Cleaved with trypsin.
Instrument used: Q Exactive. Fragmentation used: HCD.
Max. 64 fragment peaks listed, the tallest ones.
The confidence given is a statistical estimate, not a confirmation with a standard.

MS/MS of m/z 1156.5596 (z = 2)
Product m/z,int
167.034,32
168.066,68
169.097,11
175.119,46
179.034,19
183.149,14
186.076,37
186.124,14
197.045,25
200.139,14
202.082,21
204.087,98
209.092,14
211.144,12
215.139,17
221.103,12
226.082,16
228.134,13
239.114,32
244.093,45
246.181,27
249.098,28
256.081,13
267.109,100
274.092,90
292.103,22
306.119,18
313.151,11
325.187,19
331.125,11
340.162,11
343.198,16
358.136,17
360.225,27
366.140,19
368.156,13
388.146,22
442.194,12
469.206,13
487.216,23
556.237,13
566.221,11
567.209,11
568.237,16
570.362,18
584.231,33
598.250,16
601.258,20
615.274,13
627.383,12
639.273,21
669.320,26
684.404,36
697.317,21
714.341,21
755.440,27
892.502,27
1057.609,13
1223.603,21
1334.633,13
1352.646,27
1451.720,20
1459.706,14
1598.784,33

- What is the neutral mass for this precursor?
  M = (m/z − 1.00728) × 2 = 2311.105 Da.

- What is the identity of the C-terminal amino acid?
  K, that is, lysine.

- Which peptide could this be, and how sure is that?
  VGSNENIFVESQ(deam)DHAGGPLNVK (prob. 95%)

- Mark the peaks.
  {"246.18": "y2", "325.19": "int PLN", "331.13": "int SNE", "340.16": "b4-H2O", "343.20": "y3-NH3", "358.14": "int NEN", "360.23": "y3", "388.15": "int GSNE", "469.21": "b5-H2O", "487.22": "b5", "570.36": "y5", "584.23": "b6-NH3", "601.26": "b6", "627.38": "y6", "684.40": "y7", "697.32": "b7-NH3", "714.34": "b7", "755.44": "y8", "892.50": "y9", "1223.60": "y12", "1334.63": "y13-H2O", "1352.65": "y13", "1451.72": "y14", "1598.78": "y15"}

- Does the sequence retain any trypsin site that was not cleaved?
  It has none.

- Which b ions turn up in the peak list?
  b5, b6 and b7.